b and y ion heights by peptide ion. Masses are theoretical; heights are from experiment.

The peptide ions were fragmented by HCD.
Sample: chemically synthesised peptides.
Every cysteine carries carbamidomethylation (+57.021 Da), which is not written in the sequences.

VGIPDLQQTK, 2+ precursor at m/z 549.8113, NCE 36
147.113:500 = y1
157.097:900 = b2
248.160:500 = y2
270.181:400 = b3
376.219:1100 = y3
415.224:5898 = y7 2+
504.278:1100 = y4
617.362:3401 = y5
732.389:3501 = y6
829.441:10000 = y7
942.525:100 = y8
999.547:500 = y9

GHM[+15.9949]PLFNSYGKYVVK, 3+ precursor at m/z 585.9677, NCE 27
147.113:2400 = y1
195.088:7402 = b2
246.181:1300 = y2
342.123:4399 = b3
345.250:200 = y3
347.218:300 = y6 2+
407.189:300 = b7 2+
428.750:800 = y7 2+
439.176:200 = b4
450.705:800 = b8 2+
472.266:900 = y8 2+
508.313:1000 = y4
529.287:1000 = y9 2+
552.260:1801 = b5
602.822:900 = y10 2+
693.429:3701 = y6
699.328:1400 = b6
706.327:1000 = b12 2+
707.890:10000 = y12 2+
755.861:1500 = b13 2+
781.408:6499 = y13 2+
805.395:1700 = b14 2+
813.371:700 = b7
856.493:1801 = y7
900.403:800 = b8
943.525:1899 = y8
1057.568:1300 = y9
1204.636:600 = y10

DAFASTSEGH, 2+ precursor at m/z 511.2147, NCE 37
156.077:10000 = y1
187.071:3899 = b2
213.098:8999 = y2
334.140:3201 = b3
342.141:2500 = y3
405.177:400 = b4
429.173:3799 = y4
530.221:2400 = y5
617.253:5898 = y6
688.290:4299 = y7
835.358:800 = y8

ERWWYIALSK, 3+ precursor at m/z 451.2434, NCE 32
147.113:2300 = y1
209.637:100 = y4 2+
234.145:9800 = y2
266.179:200 = y5 2+
286.151:1801 = b2
329.658:200 = b4 2+
347.229:3999 = y3
411.190:200 = b5 2+
418.266:10000 = y4
472.230:1600 = b3
531.350:5298 = y5
658.310:7002 = b4
694.413:1600 = y6
821.373:5698 = b5
934.457:400 = b6
1005.494:200 = b7

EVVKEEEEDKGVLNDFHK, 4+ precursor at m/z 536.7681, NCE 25
147.113:933 = y1
216.124:2134 = y3 2+
229.118:1466 = b2
273.637:533 = y4 2+
284.172:667 = y2
330.659:1333 = y5 2+
353.198:667 = y9 3+
387.201:933 = y6 2+
391.540:1600 = y10 3+
431.240:1333 = y3
434.554:667 = y11 3+
465.246:1067 = y8 2+
477.569:933 = y12 3+
520.583:267 = y13 3+
529.293:667 = y9 2+
546.267:2400 = y4
563.597:400 = y14 3+
586.807:1333 = y10 2+
606.295:4934 = y15 3+
639.318:10000 = y16 3+
651.328:2000 = y11 2+
660.310:2932 = y5
666.653:933 = b17 3+
672.341:933 = y17 3+
686.336:533 = b12 2+
714.367:133 = b6
715.849:1067 = y12 2+
742.878:267 = b13 2+
773.394:533 = y6
780.370:133 = y13 2+
844.892:667 = y14 2+
857.413:133 = b15 2+
929.484:133 = y8